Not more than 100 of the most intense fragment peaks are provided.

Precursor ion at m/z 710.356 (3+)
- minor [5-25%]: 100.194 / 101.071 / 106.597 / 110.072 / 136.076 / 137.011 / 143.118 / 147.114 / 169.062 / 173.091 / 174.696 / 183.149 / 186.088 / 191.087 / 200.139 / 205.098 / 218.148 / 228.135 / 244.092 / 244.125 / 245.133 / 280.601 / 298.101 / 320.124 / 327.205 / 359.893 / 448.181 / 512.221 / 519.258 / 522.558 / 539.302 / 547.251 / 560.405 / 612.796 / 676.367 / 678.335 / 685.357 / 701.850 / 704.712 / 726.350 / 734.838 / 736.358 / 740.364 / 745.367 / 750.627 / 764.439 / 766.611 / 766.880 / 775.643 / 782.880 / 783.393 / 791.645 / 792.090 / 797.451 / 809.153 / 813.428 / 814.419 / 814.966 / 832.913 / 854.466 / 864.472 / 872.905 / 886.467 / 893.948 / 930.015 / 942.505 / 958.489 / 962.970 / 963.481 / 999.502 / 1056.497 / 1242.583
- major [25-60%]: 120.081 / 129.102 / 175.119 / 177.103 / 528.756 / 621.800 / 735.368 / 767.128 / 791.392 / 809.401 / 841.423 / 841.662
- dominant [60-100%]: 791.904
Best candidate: GFDQVINIWGADHHGHVAR
ID confidence: high
Other contenders: -
Bond coverage: 13 of 18
Organism: Acididesulfobacillus acetoxydans
Observed mass: 2128.046 Da
Order not fixed by the main ion series: G1-F2, A11-D12, G15-A18
Matched peaks: 101.071 -> immonium Q, 110.072 -> immonium H, 120.081 -> immonium F, 175.119 -> y1, 177.103 -> a2, 200.139 -> int. QV-CO, 205.098 -> b2, 228.135 -> int. QV, 244.092 -> int. DQ, 320.124 -> b3, 327.205 -> int. VIN, 448.181 -> b4, 519.258 -> a5, 528.756 -> y10²⁺, 539.302 -> y5, 547.251 -> b5, 612.796 -> y11-H2O²⁺, 621.800 -> y11²⁺, 676.367 -> y6, 678.335 -> y12²⁺, 726.350 -> y13-H2O²⁺, 735.368 -> y13²⁺, 783.393 -> y14-NH3²⁺, 791.904 -> y14²⁺, 813.428 -> y7, 832.913 -> y15-NH3²⁺, 841.423 -> y15²⁺, 962.970 -> y17²⁺, 963.481 -> y17²⁺ iso1, 999.502 -> y9, 1056.497 -> y10, 1242.583 -> y11

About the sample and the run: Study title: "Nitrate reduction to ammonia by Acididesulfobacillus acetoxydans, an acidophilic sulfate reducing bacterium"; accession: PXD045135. Derived from Acididesulfobacillus acetoxydans. Sample conditions: strain: DSM 29876; material: cells; medium: anoxic basal medium with glycerol and yeast extract; time: mid-exponential phase; treatment: nitrate as electron acceptor (20 mM nitrate). enzyme=trypsin. Tandem mass spectra were obtained on Orbitrap Exploris 480 by means of HCD fragmentation.